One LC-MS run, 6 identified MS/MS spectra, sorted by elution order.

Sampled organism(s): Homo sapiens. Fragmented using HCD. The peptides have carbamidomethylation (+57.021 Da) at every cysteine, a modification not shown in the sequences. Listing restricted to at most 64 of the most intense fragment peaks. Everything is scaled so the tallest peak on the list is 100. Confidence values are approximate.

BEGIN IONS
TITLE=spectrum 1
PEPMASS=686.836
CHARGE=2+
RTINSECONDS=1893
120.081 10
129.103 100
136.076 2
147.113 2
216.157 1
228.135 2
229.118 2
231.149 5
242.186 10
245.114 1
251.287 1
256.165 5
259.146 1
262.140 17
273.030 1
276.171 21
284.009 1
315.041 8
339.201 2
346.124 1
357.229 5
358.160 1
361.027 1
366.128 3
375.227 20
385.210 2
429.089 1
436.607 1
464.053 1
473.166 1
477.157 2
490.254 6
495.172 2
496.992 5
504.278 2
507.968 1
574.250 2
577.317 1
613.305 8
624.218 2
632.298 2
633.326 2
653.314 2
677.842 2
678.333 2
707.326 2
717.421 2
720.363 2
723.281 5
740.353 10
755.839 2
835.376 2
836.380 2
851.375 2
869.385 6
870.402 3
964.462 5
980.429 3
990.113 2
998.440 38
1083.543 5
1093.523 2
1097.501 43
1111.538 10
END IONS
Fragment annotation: y2 +KD 262.140, y3 +L 375.227, y4 +D 490.254, y5 +Y 653.314, y6 +S 740.353, y7 +E 869.385, y9 +VE 1097.501, y10++ +K 613.305, b2 +FK 276.171, b4 +VE 504.278, b5 +E 633.326, b6 +S 720.363, b8 +YD 998.440, b9 +L 1111.538, y2-NH3 245.114, y7-H2O 851.375, b2-NH3 259.146, b3-H2O 357.229, b8-H2O 980.429, b9-H2O 1093.523, a9 1083.543, precursor-H2O++ 677.842, precursor-NH3++ 678.333, int. VE 229.118, int. LK 242.186, int. EES 346.124, int. VEE 358.160, int. SYD 366.128, int. ESYD 495.172, imm(F) 120.081, imm(Y) 136.076
Call: FKVEESYDLKD (prob. 99%)
Protein: Serpin B3 (SERPINB3, P29508) | Neutral mass: 1371.657 Da | Order not shown by the fragments: V3-E4, K10-D11

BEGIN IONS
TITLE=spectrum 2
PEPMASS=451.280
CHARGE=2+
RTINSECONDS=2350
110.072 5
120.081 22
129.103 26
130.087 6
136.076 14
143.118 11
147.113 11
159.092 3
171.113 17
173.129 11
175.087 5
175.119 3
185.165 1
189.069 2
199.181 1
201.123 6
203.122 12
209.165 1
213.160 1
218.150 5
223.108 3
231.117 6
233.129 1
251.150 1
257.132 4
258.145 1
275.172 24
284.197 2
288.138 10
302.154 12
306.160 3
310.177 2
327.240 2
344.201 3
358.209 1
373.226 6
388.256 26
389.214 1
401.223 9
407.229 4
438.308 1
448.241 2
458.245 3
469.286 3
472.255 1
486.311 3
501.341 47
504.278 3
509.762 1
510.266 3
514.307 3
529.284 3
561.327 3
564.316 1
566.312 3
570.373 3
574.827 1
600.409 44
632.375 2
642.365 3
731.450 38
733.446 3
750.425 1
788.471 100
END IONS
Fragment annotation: y1 +K 147.113, y2 +A 218.150, y3 +G 275.172, y4 +L 388.256, y5 +L 501.341, y6 +V 600.409, y7 +M 731.450, y8 +G 788.471, b2 +LG 171.113, b3 +M 302.154, b4 +V 401.223, b5 +L 514.307, y1-H2O 129.103, y1-NH3 130.087, y2-NH3 201.123, y3-NH3 258.145, a2 143.118, a4 373.226, a5 486.311, int. VL-CO 185.165, int. GM 189.069, int. MV-CO 203.122, int. VL 213.160, int. MV 231.117, int. LLG 284.197, int. GMV 288.138, int. MVL 344.201
Call: LGMVLLGAK (prob. 99%)
Neutral mass: 900.545 Da | Order not shown by the fragments: none

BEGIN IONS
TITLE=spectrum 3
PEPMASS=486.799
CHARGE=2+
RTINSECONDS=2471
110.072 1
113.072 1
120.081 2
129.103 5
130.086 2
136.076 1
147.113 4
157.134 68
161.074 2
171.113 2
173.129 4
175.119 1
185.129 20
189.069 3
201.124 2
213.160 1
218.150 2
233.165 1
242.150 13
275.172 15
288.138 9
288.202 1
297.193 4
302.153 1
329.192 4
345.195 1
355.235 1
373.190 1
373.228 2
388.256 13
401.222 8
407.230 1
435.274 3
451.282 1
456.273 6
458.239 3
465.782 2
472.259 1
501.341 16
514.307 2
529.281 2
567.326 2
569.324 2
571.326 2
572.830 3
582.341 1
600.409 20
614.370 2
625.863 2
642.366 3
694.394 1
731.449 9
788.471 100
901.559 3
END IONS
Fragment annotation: y1 +K 147.113, y2 +A 218.150, y3 +G 275.172, y4 +L 388.256, y5 +L 501.341, y6 +V 600.409, y7 +M 731.449, y8 +G 788.471, y9 +L 901.559, y9++ 451.282, b2 +AL 185.129, b3 +G 242.150, b4 +M 373.190, b5 +V 472.259, y1-H2O 129.103, y1-NH3 130.086, y2-NH3 201.124, a2 157.134, a4 345.195, int. GM-CO 161.074, int. LG 171.113, int. GM 189.069, int. VL 213.160, int. GMV 288.138, int. LGM 302.153, int. LLGA 355.235, int. LGMV 401.222
Call: ALGMVLLGAK (prob. 99%)
Neutral mass: 971.583 Da | Order not shown by the fragments: none

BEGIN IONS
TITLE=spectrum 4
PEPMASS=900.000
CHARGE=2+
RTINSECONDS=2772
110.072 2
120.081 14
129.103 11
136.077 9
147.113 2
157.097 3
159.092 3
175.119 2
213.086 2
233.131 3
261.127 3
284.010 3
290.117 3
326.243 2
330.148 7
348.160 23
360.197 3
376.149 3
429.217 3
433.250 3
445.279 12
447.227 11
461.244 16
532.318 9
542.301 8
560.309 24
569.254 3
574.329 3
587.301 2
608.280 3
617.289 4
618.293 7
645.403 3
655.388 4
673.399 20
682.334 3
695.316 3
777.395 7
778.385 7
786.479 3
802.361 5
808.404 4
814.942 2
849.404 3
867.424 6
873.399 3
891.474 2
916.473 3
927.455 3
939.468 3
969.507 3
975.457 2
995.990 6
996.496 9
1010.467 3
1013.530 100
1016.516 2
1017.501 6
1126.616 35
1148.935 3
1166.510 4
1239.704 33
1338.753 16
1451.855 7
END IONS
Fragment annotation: y1 +K 147.113, y4 +GLQ 445.279, y8 916.473, y9 +P 1013.530, y12 +VLL 1338.753, y13 +I 1451.855, b3 +LSM[+15.9949] 348.160, b4 +I 461.244, b5 +V 560.309, b6 +L 673.399, b7 +L 786.479, b10 +PNE 1126.616, b11 +I 1239.704, y1-H2O 129.103, y9-NH3 996.496, b3-H2O 330.148, b5-H2O 542.301, b6-H2O 655.388, a4 433.250, a5 532.318, a6 645.403, int. M[+15.9949]I-CO 233.131, int. M[+15.9949]I 261.127, int. IVL 326.243, int. M[+15.9949]IV 360.197, int. SM[+15.9949]IV 447.227, int. PNEID 569.254
Call: LSM[+15.9949]IVLLPNEIDGLQK (prob. 99%)
Neutral mass: 1797.985 Da | Order not shown by the fragments: L1-M3, N9-E10, G13-Q15

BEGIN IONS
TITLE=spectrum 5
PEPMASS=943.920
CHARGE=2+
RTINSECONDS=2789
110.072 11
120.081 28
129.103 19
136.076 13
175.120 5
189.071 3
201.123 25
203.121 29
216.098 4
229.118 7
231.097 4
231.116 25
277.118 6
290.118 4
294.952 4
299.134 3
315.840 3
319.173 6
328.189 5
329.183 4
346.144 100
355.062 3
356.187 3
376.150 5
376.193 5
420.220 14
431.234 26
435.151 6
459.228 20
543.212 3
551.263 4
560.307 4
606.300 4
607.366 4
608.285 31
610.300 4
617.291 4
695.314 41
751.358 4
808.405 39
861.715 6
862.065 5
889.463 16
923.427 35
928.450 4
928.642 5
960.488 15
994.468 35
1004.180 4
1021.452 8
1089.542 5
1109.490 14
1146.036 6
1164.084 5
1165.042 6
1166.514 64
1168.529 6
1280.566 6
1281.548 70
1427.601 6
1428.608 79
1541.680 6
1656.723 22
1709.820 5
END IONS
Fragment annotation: y1 +R 175.120, y3 +GS 319.173, y4 +T 420.220, y5 +M 551.263, y6 +G 608.285, y7 +S 695.314, y8 +L 808.405, y9 +D 923.427, y10 +A 994.468, y11 +D 1109.490, y12 +G 1166.514, y13 +N[+0.9840] 1281.548, y14 +F 1428.608, y15 +I 1541.680, y16 +D 1656.723, b2 +MV 231.116, b3 +D 346.144, b4 +I 459.228, b5 +F 606.300, a2 203.121, a4 431.234, int. GM 189.071, int. LS 201.123, int. DI 229.118, int. GMT 290.118, int. VDI 328.189, int. FN[+0.9840]GD 435.151, imm(F) 120.081
Call: MVDIFN[+0.9840]GDADLSGMTGSR (prob. 99%)
Protein: Serpin B3 (SERPINB3, P29508) | Neutral mass: 1885.825 Da | Order not shown by the fragments: M1-V2, G16-S17

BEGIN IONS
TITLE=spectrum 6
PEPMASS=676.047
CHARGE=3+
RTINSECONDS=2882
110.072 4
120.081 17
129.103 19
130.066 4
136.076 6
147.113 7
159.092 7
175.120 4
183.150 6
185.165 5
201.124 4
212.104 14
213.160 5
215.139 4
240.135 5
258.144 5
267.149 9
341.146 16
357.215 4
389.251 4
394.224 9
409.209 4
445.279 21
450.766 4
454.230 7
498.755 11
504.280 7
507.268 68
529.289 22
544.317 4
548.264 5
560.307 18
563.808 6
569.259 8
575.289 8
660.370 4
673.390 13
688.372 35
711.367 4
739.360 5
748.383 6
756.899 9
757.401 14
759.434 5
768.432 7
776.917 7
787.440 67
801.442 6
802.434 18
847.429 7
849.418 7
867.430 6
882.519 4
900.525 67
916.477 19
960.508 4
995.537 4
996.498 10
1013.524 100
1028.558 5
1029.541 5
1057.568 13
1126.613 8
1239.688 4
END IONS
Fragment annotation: y1 +K 147.113, y4 +GLQ 445.279, y5 +D 560.307, y6 +I 673.390, y7 +E 802.434, y8 +N 916.477, y9 +P 1013.524, y9++ 507.268, y10 +L 1126.613, y10++ 563.808, y11 +L 1239.688, b3 +KDL 357.215, b5 +SM 575.289, b6 +I 688.372, b7 +V 787.440, b7++ 394.224, b8 +L 900.525, b8++ 450.766, y1-H2O 129.103, y2-NH3 258.144, y9-NH3 996.498, y9-NH3++ 498.755, b8-H2O 882.519, int. IV-CO 185.165, int. LS 201.124, int. PN 212.104, int. IV 213.160, int. PNE 341.146, int. LPNE 454.230, int. PNEID 569.259
Call: KDLSMIVLLPNEIDGLQK (prob. 99%)
Neutral mass: 2025.119 Da | Order not shown by the fragments: K1-L3, S4-M5, G15-Q17